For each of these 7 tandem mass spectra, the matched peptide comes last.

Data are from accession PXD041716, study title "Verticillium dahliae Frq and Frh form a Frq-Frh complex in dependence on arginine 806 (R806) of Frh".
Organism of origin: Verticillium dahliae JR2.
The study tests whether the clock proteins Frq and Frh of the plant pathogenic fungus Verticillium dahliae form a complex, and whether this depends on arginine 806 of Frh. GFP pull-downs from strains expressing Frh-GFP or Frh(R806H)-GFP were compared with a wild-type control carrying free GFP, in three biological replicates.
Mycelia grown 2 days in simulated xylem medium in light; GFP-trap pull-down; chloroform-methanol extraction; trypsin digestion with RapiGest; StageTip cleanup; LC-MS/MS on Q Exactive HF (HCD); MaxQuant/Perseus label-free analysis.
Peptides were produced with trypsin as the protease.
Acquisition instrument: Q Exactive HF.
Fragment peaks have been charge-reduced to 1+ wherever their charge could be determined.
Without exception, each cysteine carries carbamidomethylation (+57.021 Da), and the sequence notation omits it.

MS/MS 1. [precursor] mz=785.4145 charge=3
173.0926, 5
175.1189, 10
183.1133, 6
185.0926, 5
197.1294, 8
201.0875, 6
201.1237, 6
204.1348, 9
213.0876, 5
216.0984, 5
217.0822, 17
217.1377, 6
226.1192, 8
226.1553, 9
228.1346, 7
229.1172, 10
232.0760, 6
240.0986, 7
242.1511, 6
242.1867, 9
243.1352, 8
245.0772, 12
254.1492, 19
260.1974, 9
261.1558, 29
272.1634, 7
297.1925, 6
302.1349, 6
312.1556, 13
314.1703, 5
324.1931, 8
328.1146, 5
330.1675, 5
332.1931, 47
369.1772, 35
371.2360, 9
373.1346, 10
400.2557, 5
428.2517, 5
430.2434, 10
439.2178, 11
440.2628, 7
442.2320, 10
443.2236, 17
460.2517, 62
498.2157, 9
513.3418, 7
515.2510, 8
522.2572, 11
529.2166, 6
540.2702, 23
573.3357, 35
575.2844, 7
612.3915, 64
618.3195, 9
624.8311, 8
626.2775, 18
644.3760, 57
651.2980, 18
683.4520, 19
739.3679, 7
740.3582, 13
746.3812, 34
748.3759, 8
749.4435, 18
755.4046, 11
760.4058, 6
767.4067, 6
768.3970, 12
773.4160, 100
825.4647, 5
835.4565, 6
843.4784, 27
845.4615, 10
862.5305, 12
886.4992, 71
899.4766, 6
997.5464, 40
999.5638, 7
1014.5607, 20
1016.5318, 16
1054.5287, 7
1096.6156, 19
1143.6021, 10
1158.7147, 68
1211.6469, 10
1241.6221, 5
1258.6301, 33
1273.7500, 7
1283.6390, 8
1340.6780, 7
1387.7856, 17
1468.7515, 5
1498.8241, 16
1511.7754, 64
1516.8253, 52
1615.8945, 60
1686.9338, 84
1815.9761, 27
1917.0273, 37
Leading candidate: LKASLVACPGVDEQLEALQAGGK
Conf.: secure
Alternatives: n/a
Mods: only the fixed ones
Molecular formula: C101H172N28O34S
Calculated mass: 2353.2311 Da
Protein: HAD-superfamily hydrolase (BJF96_g6066, A0A2J8D7C1)
Fragment annotation:
  773.4160 y8
  886.4992 y9
  1511.7754 y15
  460.2517 y5
  644.3760 y7
  332.1931 y4
  997.5464 b10
  369.1772 internal PGVD
  573.3357 y6
  1258.6301 y12
  261.1558 y3
  843.4784 b8
  1014.5607 y10
  1096.6156 b11
  683.4520 b7
  254.1492 internal PGV
  626.2775 internal PGVDEQ
  217.0822 internal DE-CO
  443.2236 y5-NH3
  245.0772 internal DE
  755.4046 y8-H2O
  1143.6021 y11
  1211.6469 b12
  442.2320 internal QLEA
  373.1346 internal DEQ
  204.1348 y2
  242.1867 b2
  243.1352 internal LE
  513.3418 b5
  272.1634 internal ASL
  1340.6780 b13
  201.0875 internal EA
  201.1237 internal SL
  242.1511 internal QL
  183.1133 internal SL-H2O
  232.0760 internal AC
  400.2557 b4
  1468.7515 b14
  314.1703 internal LEA
  173.0926 internal EA-CO
  825.4647 b8-H2O

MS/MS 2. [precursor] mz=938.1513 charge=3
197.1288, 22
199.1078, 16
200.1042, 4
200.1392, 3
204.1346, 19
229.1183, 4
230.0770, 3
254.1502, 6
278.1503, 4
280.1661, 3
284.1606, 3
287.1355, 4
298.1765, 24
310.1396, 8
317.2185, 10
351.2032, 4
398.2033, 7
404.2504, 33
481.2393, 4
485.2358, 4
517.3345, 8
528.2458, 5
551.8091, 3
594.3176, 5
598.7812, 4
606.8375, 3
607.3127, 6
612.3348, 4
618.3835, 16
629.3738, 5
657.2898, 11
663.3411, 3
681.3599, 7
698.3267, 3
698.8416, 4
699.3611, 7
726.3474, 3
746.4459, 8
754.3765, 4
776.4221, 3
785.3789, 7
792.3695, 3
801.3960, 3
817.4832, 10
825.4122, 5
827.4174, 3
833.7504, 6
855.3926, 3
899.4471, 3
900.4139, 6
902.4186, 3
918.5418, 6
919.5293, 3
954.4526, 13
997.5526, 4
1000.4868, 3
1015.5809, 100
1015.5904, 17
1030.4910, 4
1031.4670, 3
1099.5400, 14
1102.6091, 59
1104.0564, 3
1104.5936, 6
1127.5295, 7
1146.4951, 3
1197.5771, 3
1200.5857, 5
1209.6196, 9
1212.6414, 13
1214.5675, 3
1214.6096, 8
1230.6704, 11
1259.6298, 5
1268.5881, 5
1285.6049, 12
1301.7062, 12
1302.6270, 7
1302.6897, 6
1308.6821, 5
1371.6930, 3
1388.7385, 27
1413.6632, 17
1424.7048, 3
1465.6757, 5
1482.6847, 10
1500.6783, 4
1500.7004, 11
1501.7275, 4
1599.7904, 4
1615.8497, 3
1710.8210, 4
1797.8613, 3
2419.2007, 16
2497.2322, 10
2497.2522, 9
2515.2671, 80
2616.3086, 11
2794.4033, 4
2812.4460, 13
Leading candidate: VPTPPDFAEKDNLSAQSPTAQTISIGK
Conf.: secure
Alternatives: n/a
Mods: none
Molecular formula: C123H198N32O43
Calculated mass: 2811.4291 Da
Protein: aromatic-amino-acid transaminase (BJF96_g4713, A0A2J8C4K0)
Fragment annotation:
  1015.5809 y10
  2515.2671 y24
  1102.6091 y11
  404.2504 y4
  1388.7385 y14
  298.1765 b3
  197.1288 b2
  204.1346 y2
  199.1078 internal PT
  618.3835 y6
  2812.4460 precursor
  954.4526 b9
  1301.7062 y13
  2616.3086 y25
  657.2898 internal PPDFAE
  1230.6704 y12
  317.2185 y3
  817.4832 y8
  2497.2522 y24-H2O
  1209.6196 y23(2+)
  746.4459 y7
  517.3345 y5
  310.1396 internal PPD
  398.2033 internal PTAQ
  607.3127 b6
  825.4122 b8
  528.2458 internal PPDFA
  1710.8210 b16
  612.3348 internal PTAQTI
  754.3765 b7
  200.1042 internal AQ
  287.1355 internal SAQ
  230.0770 internal DN
  280.1661 b3-H2O
  899.4471 b17(2+)
  606.8375 y12-H2O(2+)
  1615.8497 y16
  551.8091 y11(2+)
  1197.5771 b11
  1797.8613 b17
  1424.7048 b13

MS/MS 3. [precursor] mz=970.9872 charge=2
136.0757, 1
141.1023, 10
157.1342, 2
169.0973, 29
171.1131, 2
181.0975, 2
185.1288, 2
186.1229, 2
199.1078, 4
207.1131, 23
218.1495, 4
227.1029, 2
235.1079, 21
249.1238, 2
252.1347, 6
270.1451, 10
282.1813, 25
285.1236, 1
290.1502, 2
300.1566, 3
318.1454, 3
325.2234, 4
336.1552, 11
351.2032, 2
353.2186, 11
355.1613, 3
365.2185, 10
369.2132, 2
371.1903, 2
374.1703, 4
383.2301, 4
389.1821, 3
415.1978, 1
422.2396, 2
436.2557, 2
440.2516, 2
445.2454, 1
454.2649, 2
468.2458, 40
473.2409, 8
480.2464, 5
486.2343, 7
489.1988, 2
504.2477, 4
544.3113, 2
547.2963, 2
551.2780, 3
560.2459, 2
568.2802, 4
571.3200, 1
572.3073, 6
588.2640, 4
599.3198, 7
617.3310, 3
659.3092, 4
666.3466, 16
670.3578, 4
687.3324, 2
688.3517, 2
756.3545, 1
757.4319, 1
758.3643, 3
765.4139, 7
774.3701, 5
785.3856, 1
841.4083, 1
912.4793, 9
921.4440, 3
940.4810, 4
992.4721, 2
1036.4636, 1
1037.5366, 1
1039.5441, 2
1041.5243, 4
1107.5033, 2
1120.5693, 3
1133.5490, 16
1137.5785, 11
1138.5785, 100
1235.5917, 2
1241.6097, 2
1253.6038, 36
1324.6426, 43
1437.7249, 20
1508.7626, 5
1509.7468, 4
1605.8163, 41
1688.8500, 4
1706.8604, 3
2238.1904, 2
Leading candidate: SFTPALADPEFVVSDFAK
Conf.: secure
Alternatives: n/a
Mods: none
Molecular formula: C91H133N19O28
Calculated mass: 1939.9567 Da
Fragment annotation:
  1138.5785 y10
  1324.6426 y12
  1605.8163 y15
  468.2458 internal PALAD
  1253.6038 y11
  169.0973 internal PA
  282.1813 internal PAL
  207.1131 a2
  235.1079 b2
  1437.7249 y13
  666.3466 y6
  353.2186 internal PALA
  336.1552 b3
  141.1023 internal PA-CO
  270.1451 internal TPA
  365.2185 y3
  912.4793 y8
  473.2409 internal PEFV
  599.3198 b6-H2O
  765.4139 y7
  486.2343 b5-H2O
  252.1347 internal TPA-H2O
  572.3073 internal PEFVV
  1508.7626 y14
  480.2464 y4
  374.1703 internal PEF
  504.2477 b5
  383.2301 internal TPAL
  670.3578 b7-H2O
  218.1495 y2
  199.1078 internal TP
  1688.8500 y16-H2O
  1041.5243 y9
  1706.8604 y16
  617.3310 b6
  1120.5693 y10-H2O
  318.1454 b3-H2O
  300.1566 internal LAD
  227.1029 internal PE
  185.1288 internal AL
  249.1238 internal FT
  371.1903 internal ALAD
  157.1342 internal AL-CO
  1235.5917 y11-H2O
  181.0975 internal TP-H2O
  171.1131 internal TP-CO
  489.1988 internal DPEF
  415.1978 b4-H2O
  785.3856 b8-H2O

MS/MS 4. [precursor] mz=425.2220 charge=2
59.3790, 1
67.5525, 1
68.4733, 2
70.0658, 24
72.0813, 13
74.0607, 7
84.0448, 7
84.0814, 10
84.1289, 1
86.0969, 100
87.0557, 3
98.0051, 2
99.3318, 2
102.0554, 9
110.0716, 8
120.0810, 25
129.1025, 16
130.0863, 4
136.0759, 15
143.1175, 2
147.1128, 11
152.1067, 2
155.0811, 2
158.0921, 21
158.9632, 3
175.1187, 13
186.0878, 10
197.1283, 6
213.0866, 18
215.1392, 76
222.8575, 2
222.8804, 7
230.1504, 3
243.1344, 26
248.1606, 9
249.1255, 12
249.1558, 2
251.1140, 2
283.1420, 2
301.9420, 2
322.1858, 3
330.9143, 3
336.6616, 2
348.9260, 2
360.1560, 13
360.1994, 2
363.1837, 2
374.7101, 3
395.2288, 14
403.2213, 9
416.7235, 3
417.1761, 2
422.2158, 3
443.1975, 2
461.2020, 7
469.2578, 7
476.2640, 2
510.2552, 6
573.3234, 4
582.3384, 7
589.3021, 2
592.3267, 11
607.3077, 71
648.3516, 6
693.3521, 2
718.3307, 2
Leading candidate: LEPDFTK
Conf.: secure
Alternatives: n/a
Mods: none
Molecular formula: C39H60N8O13
Calculated mass: 848.4280 Da
Protein: Thioredoxin domain-containing protein (BJF96_g930, A0A2J8EDF3)
Fragment annotation:
  86.0969 immonium L/I
  215.1392 a2
  607.3077 y5
  243.1344 b2
  120.0810 immonium F
  70.0658 immonium P
  213.0866 internal PD
  129.1025 y1-H2O
  395.2288 y3
  360.1560 internal PDF
  249.1255 internal FT
  147.1128 y1
  84.0814 immonium K-NH3
  102.0554 immonium E
  248.1606 y2
  84.0448 immonium E-H2O
  461.2020 internal PDFT
  74.0607 immonium T
  510.2552 y4
  130.0863 y1-NH3
  230.1504 y2-H2O
  589.3021 y5-H2O

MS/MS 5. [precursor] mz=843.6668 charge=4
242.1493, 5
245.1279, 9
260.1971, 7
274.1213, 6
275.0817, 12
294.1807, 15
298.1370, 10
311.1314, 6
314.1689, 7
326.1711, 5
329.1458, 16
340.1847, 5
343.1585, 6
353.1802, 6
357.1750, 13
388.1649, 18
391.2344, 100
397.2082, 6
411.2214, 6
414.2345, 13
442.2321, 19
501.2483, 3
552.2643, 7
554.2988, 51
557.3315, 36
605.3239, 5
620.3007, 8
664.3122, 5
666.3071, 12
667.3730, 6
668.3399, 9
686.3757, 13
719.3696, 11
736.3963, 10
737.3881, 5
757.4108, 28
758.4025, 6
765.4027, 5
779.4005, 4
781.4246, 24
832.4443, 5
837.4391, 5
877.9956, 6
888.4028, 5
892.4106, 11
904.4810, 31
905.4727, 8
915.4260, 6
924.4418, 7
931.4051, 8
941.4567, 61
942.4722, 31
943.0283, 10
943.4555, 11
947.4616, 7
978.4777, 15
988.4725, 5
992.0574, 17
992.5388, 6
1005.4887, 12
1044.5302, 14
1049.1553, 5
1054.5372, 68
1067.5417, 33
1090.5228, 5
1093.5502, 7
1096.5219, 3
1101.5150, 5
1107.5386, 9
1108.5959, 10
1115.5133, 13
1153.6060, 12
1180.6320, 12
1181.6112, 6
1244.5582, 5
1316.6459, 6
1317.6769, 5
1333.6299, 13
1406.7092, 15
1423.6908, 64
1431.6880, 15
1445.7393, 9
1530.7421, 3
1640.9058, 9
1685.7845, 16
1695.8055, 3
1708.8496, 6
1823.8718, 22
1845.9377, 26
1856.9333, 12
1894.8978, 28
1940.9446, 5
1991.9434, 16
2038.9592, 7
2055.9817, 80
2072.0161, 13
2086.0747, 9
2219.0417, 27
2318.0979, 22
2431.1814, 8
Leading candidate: NLESDEKDLAEQNINKVDYVICNLYPFK
Conf.: secure
Alternatives: n/a
Mods: only the fixed ones
Molecular formula: C149H231N37O50S
Calculated mass: 3370.6391 Da
Protein: MGS-like domain-containing protein (BJF96_g4752, A0A2J8CVR0)
Fragment annotation:
  391.2344 y3
  2055.9817 b18
  1054.5372 y8
  941.4567 y7
  554.2988 y4
  2219.0417 b19
  781.4246 y6
  2318.0979 b20
  1823.8718 b16-H2O
  388.1649 internal ICN
  329.1458 internal AEQ
  294.1807 y2
  1431.6880 y11
  357.1750 b3
  1115.5133 b10
  275.0817 internal CN
  1153.6060 y9
  245.1279 internal PF
  2431.1814 b21
  931.4051 b8
  2038.9592 b18-NH3
  314.1689 internal LAE
  924.4418 y7-NH3
  311.1314 internal AEQ-H2O
  1316.6459 y10
  667.3730 y5
  274.1213 internal IC
  1244.5582 b11
  1940.9446 b17
  1101.5150 b19-NH3(2+)
  1695.8055 b15-H2O
  1530.7421 y12
  501.2483 internal ICNL

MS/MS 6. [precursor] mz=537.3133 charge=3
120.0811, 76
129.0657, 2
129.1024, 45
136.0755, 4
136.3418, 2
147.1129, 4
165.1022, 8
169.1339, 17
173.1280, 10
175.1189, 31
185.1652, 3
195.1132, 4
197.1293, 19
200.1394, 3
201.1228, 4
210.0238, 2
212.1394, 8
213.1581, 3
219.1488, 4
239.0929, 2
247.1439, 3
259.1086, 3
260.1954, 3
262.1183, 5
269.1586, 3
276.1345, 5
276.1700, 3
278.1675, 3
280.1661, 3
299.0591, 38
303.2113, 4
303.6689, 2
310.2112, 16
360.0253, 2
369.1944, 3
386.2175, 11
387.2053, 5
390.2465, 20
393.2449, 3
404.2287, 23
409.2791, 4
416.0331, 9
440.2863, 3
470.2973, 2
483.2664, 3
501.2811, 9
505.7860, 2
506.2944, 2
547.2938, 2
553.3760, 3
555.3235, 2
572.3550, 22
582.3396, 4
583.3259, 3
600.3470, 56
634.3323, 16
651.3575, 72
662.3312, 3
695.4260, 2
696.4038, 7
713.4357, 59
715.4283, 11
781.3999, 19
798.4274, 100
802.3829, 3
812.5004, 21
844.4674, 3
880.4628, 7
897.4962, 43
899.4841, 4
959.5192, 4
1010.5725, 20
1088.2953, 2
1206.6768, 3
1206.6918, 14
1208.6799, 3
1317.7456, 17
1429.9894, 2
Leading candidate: KFQPVIVFNFSKR
Conf.: secure
Alternatives: n/a
Mods: none
Molecular formula: C78H120N20O17
Calculated mass: 1608.9140 Da
Fragment annotation:
  798.4274 y6
  120.0811 immonium F
  651.3575 y5
  713.4357 b6
  600.3470 b5
  897.4962 y7
  175.1189 y1
  404.2287 b3
  572.3550 a5
  812.5004 b7
  390.2465 y3
  1010.5725 y8
  197.1293 internal PV
  781.3999 y6-NH3
  169.1339 internal PV-CO
  1317.7456 y11-NH3
  310.2112 internal PVI
  634.3323 y5-NH3
  1206.6918 y10
  386.2175 b3-H2O
  501.2811 b4
  880.4628 y7-NH3
  696.4038 b6-NH3
  262.1183 internal FN
  387.2053 b3-NH3
  276.1345 internal FQ
  303.2113 y2
  219.1488 internal VF-CO
  582.3396 b5-H2O
  409.2791 internal PVIV
  583.3259 b5-NH3
  185.1652 internal VI-CO
  213.1581 internal VI
  247.1439 internal VF
  483.2664 b4-H2O
  276.1700 b2
  269.1586 y4(2+)
  505.7860 y8(2+)
  695.4260 b6-H2O
  555.3235 y9(2+)

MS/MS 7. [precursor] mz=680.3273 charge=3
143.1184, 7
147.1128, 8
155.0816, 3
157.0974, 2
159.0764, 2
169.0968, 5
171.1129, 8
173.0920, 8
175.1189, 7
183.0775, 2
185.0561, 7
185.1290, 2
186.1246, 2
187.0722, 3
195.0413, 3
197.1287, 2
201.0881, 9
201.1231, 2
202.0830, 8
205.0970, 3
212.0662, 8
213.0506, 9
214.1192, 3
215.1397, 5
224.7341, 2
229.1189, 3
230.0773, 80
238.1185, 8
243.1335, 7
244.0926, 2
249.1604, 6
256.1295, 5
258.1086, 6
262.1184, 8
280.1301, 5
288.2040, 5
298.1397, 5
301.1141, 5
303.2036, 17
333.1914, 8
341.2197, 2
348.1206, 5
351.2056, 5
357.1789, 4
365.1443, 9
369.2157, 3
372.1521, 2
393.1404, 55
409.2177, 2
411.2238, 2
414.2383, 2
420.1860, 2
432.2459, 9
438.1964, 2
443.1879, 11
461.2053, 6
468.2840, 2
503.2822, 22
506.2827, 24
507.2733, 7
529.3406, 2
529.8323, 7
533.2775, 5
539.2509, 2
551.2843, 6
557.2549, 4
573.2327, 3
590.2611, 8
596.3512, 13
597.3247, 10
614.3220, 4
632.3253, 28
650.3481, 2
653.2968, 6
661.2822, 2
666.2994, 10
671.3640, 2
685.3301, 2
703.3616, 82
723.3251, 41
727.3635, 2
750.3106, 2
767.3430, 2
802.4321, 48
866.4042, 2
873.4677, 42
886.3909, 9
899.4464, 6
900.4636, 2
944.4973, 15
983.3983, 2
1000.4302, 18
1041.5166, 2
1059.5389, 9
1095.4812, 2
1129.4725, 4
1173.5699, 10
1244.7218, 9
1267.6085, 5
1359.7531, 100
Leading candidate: DNYLFGGVNDAAVAEAEGVK
Conf.: secure
Alternatives: n/a
Mods: none
Molecular formula: C89H135N23O32
Calculated mass: 2037.9643 Da
Fragment annotation:
  703.3616 y7
  230.0773 b2
  393.1404 b3
  802.4321 y8
  873.4677 y9
  632.3253 y6
  503.2822 y5
  303.2036 y3
  944.4973 y10
  1173.5699 y12
  432.2459 y4
  365.1443 a3
  201.0881 internal AE
  1059.5389 y11
  213.0506 b2-NH3
  147.1128 y1
  262.1184 internal FGG
  202.0830 a2
  173.0920 internal AE-CO
  212.0662 b2-H2O
  171.1129 internal AV
  143.1184 internal AV-CO
  653.2968 b5
  258.1086 internal DAA
  301.1141 internal NDA
  357.1789 internal DAAV
  214.1192 internal VN
  187.0722 internal DA
  205.0970 internal FG
  372.1521 internal NDAA
  866.4042 b8
  1095.4812 b10
  414.2383 y4-H2O
  750.3106 b7-NH3
  767.3430 b7
  186.1246 internal VN-CO
  183.0775 internal AE-H2O
  685.3301 y15-NH3(2+)
  157.0974 internal GV
  159.0764 internal DA-CO
  1041.5166 y11-H2O